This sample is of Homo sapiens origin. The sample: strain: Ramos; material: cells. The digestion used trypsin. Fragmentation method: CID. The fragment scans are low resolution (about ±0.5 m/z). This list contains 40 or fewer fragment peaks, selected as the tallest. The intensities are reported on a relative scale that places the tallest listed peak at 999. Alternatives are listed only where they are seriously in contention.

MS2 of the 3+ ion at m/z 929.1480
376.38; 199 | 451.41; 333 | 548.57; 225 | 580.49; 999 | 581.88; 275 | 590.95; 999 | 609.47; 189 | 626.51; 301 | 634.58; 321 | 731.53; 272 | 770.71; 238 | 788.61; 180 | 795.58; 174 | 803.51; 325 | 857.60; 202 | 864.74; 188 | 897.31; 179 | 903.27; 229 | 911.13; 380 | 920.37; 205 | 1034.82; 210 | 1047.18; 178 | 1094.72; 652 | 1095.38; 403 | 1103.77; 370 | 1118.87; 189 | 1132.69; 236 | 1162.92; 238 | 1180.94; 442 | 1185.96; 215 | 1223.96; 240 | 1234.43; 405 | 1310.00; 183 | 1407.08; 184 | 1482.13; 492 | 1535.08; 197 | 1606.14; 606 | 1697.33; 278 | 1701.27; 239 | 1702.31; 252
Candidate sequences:
#1 YLSSVSSQETQGGPLAPMTGTIEK[+304.2071] (confidence 90%)
Modified residues: a TMTpro tag on K24; Molecular formula: C114[13C]7H198N28[15N]2O42S; Calculated monoisotopic mass: 2784.4176 Da; Precursor mass error: +1.6 ppm; Share of listed intensity explained: 56%; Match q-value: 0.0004; Protein match: Methylcrotonoyl-CoA carboxylase subunit alpha, mitochondrial (MCCC1, Q96RQ3); Protein positions: 636-659; Species: Homo sapiens; Stretches of unproven order: Y1-V5, S6-E9, T10-Q11, P14-L15, P17-T21, E23-K24
Labelled peaks: 451.41 [y1 or b4] | 580.49 [y2] | 590.95 [y8 2+] | 609.47 [a6] | 626.51 [y9 2+] | 634.58 [b12 2+] | 731.53 [y11 2+] | 788.61 [y13 2+] | 803.51 [b16 2+] | 903.27 [y15 2+] | 1047.18 [b21 2+] | 1094.72 [b22-H2O 2+] | 1103.77 [b22 2+] | 1118.87 [y19 2+] | 1162.92 [y8-H2O] | 1180.94 [y8] | 1535.08 [b15] | 1606.14 [b16]